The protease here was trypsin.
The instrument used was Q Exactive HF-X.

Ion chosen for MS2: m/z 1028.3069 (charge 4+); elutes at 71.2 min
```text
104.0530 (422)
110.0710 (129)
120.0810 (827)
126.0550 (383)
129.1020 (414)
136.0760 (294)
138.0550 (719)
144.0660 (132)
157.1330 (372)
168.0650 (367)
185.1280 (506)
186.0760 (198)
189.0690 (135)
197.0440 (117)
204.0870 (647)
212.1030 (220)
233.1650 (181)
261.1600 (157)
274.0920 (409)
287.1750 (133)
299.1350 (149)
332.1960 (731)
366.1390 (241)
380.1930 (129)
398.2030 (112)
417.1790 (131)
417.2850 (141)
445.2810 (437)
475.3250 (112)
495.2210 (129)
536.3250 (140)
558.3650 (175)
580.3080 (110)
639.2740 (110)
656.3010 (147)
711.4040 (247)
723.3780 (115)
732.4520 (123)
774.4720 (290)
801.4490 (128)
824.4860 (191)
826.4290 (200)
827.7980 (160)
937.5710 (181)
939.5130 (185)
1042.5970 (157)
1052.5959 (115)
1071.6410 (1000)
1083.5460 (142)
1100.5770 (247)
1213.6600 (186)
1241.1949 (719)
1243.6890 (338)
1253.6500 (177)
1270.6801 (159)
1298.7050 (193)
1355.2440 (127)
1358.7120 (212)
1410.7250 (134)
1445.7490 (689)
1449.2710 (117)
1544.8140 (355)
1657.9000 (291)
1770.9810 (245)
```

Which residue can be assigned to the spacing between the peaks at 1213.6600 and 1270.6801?
The gap comes to 57.0201. The residue that fits is glycine (G), residue mass 57.0215.

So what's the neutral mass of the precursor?
Neutral mass: 4109.198 Da; formula: (m/z − 1.00728) × 4.

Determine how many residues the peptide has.
Number of residues: 39.

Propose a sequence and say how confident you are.
AIFILNEANNLGMLDPNSVSLIILVSDGDPTVGELKLSK
Confidence: 0.99
Alternatives: none

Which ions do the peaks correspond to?
ion	m/z
y10	1071.6410
imm F	120.0810
b3	332.1960
y24(2+)	1241.1949
y14	1445.7490
b2	185.1280
b4	445.2810
imm M	104.0530
y1-H2O	129.1020
a2	157.1330
y15	1544.8140
y12	1243.6890
y16	1657.9000
y7	774.4720
b10	1100.5770
y17	1770.9810
internal PN	212.1030
y13	1358.7120
y25(2+)	1298.7050
b11	1213.6600
internal IF-CO	233.1650
b12-NH3	1253.6500
b5	558.3650
y24(3+)	827.7980
b12	1270.6801
internal IF	261.1600
y20(2+)	1042.5970
internal PNS	299.1350
b10-NH3	1083.5460
a4	417.2850
y10(2+)	536.3250
internal GM	189.0690
internal GMLD	417.1790
b7	801.4490
y26(2+)	1355.2440
y28(2+)	1449.2710
y14(2+)	723.3780
y4	475.3250
internal PNSV	398.2030